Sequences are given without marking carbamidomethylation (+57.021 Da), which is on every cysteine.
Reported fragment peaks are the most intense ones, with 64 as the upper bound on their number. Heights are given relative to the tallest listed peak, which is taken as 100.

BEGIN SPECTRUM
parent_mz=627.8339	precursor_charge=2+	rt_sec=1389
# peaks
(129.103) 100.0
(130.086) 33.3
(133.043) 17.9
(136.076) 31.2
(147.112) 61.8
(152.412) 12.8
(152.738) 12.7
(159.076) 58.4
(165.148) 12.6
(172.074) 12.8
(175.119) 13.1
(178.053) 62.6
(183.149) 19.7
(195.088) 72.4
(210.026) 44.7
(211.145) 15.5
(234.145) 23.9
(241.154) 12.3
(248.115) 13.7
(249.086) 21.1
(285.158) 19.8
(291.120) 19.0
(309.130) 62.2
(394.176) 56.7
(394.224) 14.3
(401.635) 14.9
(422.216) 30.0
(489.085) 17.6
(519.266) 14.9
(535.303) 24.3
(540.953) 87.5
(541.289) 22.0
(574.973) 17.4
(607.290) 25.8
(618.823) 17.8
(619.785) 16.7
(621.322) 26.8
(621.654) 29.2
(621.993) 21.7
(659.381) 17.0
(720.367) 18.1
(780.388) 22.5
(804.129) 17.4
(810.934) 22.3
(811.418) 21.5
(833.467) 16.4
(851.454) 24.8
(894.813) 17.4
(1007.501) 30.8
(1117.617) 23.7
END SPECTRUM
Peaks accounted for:
147.11  y(1)
234.15  y(2)
394.18  y(3)
607.29  y(6)
720.37  y(7)
833.47  y(8)
1117.62  y(11)
195.09  b(2)
309.13  b(3)
422.22  b(4)
535.30  b(5)
129.10  y(1)-H2O
130.09  y(1)-NH3
291.12  b(3)-H2O
394.22  a(4)
618.82  precursor-H2O^2+
285.16  internal-GNI
133.04  imm. C(cam)
Assignment: HGNIIIGGVCSK, secure
Mods: only the fixed ones
Elemental formula: C53H91N17O16S
Mass error: -1.4 ppm
Intensity explained: 45%
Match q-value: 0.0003
Neutral mass: 1253.653 Da
Residues the ladder does not order: G7-V9

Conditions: Organism of origin: Dictyostelium discoideum. Recorded for this sample: strain: AX3; genotype: wild type; treatment: immunoprecipitation with anti-O-Ser-fucose antibody; extract: anti-FOS immunoprecipitate. The digesting enzyme was trypsin. The fragmentation method was HCD, and the measurements were made on Q Exactive Plus.